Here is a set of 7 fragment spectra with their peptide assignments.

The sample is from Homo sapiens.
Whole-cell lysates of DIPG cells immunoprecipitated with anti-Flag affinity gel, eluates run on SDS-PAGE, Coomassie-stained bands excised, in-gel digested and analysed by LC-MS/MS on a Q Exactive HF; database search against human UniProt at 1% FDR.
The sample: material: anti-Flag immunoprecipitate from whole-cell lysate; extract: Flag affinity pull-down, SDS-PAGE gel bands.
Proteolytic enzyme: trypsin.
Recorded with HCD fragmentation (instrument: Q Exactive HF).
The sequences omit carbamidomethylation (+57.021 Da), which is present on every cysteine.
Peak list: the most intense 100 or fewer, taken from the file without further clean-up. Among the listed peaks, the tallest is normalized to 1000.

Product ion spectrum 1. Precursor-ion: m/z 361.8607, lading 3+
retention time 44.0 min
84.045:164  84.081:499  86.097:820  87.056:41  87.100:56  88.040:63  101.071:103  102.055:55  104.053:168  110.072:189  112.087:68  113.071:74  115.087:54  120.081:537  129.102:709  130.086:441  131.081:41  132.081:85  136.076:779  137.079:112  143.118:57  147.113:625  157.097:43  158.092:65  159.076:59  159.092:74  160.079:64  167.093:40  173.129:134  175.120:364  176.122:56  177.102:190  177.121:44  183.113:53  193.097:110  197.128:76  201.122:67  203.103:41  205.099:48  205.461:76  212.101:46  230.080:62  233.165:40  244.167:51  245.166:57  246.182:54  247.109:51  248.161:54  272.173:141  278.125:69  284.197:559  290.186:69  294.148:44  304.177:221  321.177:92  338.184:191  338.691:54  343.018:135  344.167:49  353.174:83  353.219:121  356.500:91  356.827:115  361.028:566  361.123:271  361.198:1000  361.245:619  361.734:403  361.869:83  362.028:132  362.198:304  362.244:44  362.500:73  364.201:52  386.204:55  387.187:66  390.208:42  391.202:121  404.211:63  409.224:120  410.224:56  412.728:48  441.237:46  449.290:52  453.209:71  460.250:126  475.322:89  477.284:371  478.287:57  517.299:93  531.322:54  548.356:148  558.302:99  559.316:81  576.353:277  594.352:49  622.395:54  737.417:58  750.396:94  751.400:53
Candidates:
1. TTGSDFSLKK (99%)
Explained peaks:
147.113 y1
475.322 y4
622.395 y5
737.417 y6
412.728 y7^2
441.237 y8^2
203.103 b2
129.102 y1-18
130.086 y1-17
404.211 y7-17^2
84.081 immonium K-17
86.097 immonium L/I
88.040 immonium D
120.081 immonium F
87.100 immonium L/I isotope

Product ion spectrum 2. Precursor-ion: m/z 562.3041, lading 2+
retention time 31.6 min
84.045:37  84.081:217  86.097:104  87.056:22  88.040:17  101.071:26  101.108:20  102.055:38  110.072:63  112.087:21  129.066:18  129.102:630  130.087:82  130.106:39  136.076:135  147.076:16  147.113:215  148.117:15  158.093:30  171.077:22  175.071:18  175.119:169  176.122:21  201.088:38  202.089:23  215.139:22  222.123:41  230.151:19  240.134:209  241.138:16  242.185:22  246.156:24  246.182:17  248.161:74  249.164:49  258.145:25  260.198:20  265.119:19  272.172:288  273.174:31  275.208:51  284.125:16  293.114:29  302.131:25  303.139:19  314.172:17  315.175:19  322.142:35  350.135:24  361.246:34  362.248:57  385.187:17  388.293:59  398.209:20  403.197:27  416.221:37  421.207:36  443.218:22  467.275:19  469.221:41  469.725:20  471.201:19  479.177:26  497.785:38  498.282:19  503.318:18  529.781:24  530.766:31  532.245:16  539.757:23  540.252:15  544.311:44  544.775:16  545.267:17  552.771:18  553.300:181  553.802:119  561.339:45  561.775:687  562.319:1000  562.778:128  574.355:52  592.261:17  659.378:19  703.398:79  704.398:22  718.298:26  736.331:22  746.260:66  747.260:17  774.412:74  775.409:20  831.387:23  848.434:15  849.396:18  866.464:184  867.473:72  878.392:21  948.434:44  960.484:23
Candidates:
1. EKYEADLKK (99%)
Explained peaks:
147.113 y1
275.208 y2
388.293 y3
503.318 y4
574.355 y5
703.398 y6
866.464 y7
497.785 y8^2
258.145 b2
421.207 b3
849.396 b7
129.102 y1-18
130.087 y1-17
240.134 b2-18
403.197 b3-18
532.245 b4-18
718.298 b6-18
831.387 b7-18
102.055 a1
230.151 a2
553.300 parent-18^2
479.177 internal-YEAD
84.045 immonium E-18
84.081 immonium K-17
86.097 immonium L/I
88.040 immonium D
101.108 immonium K
136.076 immonium Y
130.106 y1-18 isotope
148.117 y1 isotope
241.138 b2-18 isotope
498.282 y8^2 isotope
553.802 parent-18^2 isotope
704.398 y6 isotope
867.473 y7 isotope

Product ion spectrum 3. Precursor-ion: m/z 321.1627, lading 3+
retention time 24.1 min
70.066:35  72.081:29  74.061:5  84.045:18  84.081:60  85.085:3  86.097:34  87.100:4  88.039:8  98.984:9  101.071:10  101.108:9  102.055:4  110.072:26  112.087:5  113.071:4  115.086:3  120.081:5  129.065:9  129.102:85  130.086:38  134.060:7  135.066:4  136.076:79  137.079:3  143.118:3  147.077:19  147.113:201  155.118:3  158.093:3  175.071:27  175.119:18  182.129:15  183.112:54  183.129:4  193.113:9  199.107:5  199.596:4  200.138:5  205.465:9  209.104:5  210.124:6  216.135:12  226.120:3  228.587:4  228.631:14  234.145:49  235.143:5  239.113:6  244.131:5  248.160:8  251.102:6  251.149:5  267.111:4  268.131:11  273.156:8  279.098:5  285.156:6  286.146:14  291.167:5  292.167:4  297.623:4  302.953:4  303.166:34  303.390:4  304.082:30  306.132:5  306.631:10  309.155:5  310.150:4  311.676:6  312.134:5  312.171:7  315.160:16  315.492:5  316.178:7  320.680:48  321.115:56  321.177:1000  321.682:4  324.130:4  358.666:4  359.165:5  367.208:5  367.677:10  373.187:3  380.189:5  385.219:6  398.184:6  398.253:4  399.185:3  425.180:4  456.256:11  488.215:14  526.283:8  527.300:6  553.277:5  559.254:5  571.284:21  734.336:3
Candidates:
1. QVYDAHTK (99%)
Explained peaks:
147.113 y1
74.061 y1^2
248.160 y2
385.219 y3
193.113 y3^2
456.256 y4
228.631 y4^2
571.284 y5
286.146 y5^2
367.677 y6^2
129.102 y1-18
130.086 y1-17
367.208 y3-18
553.277 y5-18
359.165 y6-17^2
210.124 b2-18
373.187 b3-18
488.215 b4-18
559.254 b5-18
101.071 a1
200.138 a2
315.160 parent-18^3
209.104 internal-AH
239.113 internal-HT
251.102 internal-YD-28
279.098 internal-YD
310.150 internal-AHT
324.130 internal-DAH
425.180 internal-DAHT
72.081 immonium V
84.045 immonium Q-17
84.081 immonium K-17
88.039 immonium D
101.108 immonium K
110.072 immonium H
136.076 immonium Y
85.085 immonium K-17 isotope
137.079 immonium Y isotope
315.492 parent-18^3 isotope

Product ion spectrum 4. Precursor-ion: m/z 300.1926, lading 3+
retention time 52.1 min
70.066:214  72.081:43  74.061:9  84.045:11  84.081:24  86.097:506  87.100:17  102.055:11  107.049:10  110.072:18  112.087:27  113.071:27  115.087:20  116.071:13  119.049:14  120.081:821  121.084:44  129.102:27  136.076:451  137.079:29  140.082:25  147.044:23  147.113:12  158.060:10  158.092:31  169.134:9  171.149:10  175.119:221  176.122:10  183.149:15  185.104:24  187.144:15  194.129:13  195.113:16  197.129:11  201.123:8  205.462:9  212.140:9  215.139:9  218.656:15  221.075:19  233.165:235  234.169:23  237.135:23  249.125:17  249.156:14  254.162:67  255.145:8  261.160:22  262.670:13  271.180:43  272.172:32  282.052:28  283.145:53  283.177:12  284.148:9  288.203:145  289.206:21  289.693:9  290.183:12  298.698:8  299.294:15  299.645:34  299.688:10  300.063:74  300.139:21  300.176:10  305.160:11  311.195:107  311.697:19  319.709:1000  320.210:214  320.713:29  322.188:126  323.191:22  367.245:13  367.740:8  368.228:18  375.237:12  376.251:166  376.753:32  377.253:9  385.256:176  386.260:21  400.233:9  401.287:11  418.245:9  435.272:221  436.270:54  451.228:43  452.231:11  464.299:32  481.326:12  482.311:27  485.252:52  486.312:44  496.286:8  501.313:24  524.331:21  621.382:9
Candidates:
1. FLPRPIR (99%)
Explained peaks:
175.119 y1
288.203 y2
385.256 y3
271.180 y4^2
319.709 y5^2
376.251 y6^2
261.160 b2
158.092 y1-17
367.245 y3-18
368.228 y3-17
524.331 y4-17
262.670 y4-17^2
621.382 y5-17
311.195 y5-17^2
367.740 y6-17^2
233.165 a2
254.162 internal-PR
464.299 internal-LPRP
70.066 immonium P
86.097 immonium L/I
112.087 immonium R-17
120.081 immonium F
87.100 immonium L/I isotope
121.084 immonium F isotope
176.122 y1 isotope
234.169 a2 isotope
289.206 y2 isotope
311.697 y5-17^2 isotope
320.210 y5^2 isotope
320.713 y5^2 2nd isotope
376.753 y6^2 isotope
377.253 y6^2 2nd isotope
386.260 y3 isotope

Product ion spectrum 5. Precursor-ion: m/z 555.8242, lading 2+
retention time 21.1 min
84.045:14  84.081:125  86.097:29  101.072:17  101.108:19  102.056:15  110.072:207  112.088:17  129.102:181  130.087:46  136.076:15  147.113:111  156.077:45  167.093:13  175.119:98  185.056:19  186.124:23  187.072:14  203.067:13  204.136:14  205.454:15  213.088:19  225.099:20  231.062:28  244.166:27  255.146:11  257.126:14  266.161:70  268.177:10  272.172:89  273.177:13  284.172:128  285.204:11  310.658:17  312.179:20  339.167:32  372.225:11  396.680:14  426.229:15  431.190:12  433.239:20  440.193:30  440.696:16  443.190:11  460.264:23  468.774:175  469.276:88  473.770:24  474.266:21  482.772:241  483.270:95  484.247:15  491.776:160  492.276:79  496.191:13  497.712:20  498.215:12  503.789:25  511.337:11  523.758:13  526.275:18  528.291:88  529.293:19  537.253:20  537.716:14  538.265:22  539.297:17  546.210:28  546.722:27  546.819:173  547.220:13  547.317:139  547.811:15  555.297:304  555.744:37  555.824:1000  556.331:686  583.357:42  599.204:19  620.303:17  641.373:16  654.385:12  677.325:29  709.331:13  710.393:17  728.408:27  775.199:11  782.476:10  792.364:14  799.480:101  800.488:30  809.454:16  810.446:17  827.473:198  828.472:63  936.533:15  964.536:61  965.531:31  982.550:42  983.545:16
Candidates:
1. KRQDISVHK (99%)
Explained peaks:
147.113 y1
284.172 y2
583.357 y5
982.550 y8
491.776 y8^2
285.204 b2
528.291 b4
641.373 b5
728.408 b6
827.473 b7
964.536 b8
482.772 b8^2
129.102 y1-18
130.087 y1-17
266.161 y2-18
268.177 b2-17
710.393 b6-18
810.446 b7-17
473.770 b8-18^2
101.108 a1
799.480 a7
936.533 a8
546.819 parent-18^2
555.824 parent^2
84.045 immonium Q-17
84.081 immonium K-17
86.097 immonium L/I
101.072 immonium Q
110.072 immonium H
112.088 immonium R-17
483.270 b8^2 isotope
492.276 y8^2 isotope
529.293 b4 isotope
547.317 parent-18^2 isotope
556.331 parent^2 isotope
800.488 a7 isotope
828.472 b7 isotope
965.531 b8 isotope
983.545 y8 isotope

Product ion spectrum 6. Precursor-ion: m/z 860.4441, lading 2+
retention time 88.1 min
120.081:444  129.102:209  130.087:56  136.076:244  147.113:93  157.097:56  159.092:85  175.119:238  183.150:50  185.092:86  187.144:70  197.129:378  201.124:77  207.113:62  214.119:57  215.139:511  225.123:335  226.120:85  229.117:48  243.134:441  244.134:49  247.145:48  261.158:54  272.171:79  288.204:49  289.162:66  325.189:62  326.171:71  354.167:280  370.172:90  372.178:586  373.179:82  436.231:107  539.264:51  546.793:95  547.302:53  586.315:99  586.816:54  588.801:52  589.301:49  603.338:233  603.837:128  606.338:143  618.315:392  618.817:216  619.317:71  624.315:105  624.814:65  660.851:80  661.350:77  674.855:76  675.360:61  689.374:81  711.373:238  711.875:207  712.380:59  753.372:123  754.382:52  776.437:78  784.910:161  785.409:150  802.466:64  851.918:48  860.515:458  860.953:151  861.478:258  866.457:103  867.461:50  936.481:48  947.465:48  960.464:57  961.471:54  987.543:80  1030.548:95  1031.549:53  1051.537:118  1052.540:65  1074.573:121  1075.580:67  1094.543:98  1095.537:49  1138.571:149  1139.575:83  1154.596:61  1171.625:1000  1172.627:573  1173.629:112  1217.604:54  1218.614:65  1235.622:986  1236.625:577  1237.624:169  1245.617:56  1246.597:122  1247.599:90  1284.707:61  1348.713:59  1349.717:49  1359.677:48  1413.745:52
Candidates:
1. EIELPSGQLM[+15.9949]GLFNR (99%)
Explained peaks:
175.119 y1
289.162 y2
436.231 y3
606.338 y5
753.372 y6
866.457 y7
1051.537 y9
1138.571 y10
1235.622 y11
618.315 y11^2
1348.713 y12
674.855 y12^2
243.134 b2
372.178 b3
689.374 y6-64
987.543 y9-64
1074.573 y10-64
1171.625 y11-64
1217.604 y11-18
586.315 y11-64^2
1284.707 y12-64
1413.745 y13-64
225.123 b2-18
354.167 b3-18
215.139 a2
157.097 internal-PS-28
185.092 internal-PS
261.158 internal-LF
370.172 internal-PSGQ
120.081 immonium F
373.179 b3 isotope
586.816 y11-64^2 isotope
618.817 y11^2 isotope
619.317 y11^2 2nd isotope
675.360 y12^2 isotope
754.382 y6 isotope
867.461 y7 isotope
1052.540 y9 isotope
1075.580 y10-64 isotope
1139.575 y10 isotope
1172.627 y11-64 isotope
1173.629 y11-64 2nd isotope
1218.614 y11-18 isotope
1236.625 y11 isotope
1237.624 y11 2nd isotope
1349.717 y12 isotope

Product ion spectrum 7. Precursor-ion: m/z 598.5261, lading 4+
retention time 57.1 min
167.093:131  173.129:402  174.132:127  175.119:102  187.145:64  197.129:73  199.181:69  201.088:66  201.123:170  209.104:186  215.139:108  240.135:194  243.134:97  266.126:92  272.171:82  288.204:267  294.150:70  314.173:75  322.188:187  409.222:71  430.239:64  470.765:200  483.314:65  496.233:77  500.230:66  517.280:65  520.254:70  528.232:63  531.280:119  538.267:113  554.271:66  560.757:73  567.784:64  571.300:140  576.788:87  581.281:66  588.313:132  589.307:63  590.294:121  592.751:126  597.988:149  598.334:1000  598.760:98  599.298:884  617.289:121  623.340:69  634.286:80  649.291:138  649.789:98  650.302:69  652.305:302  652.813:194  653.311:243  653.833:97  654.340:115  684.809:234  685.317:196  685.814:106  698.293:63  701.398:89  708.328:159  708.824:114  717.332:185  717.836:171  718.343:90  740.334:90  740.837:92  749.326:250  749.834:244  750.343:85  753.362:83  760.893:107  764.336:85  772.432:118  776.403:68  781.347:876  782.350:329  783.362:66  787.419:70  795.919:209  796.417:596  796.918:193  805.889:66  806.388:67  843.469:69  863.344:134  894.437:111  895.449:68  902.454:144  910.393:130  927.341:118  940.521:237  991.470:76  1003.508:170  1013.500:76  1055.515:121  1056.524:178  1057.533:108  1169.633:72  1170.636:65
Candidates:
1. AHLSENELEALEKNDM[+15.9949]EQM[+15.9949]K (99%)
Explained peaks:
294.150 y2
698.293 y5
927.341 y7
528.232 y8^2
592.751 y9^2
649.291 y10^2
684.809 y11^2
749.326 y12^2
805.889 y13^2
209.104 b2
322.188 b3
409.222 b4
538.267 b5
652.305 b6
781.347 b7
894.437 b8
496.233 y8-64^2
652.813 y11-64^2
717.332 y12-64^2
740.334 y12-18^2
520.254 b5-18
634.286 b6-18
764.336 b7-17
314.173 internal-LEA
649.789 y10^2 isotope
653.311 y11-64^2 isotope
717.836 y12-64^2 isotope
718.343 y12-64^2 2nd isotope
740.837 y12-18^2 isotope
749.834 y12^2 isotope
750.343 y12^2 2nd isotope
782.350 b7 isotope
806.388 y13^2 isotope
895.449 b8 isotope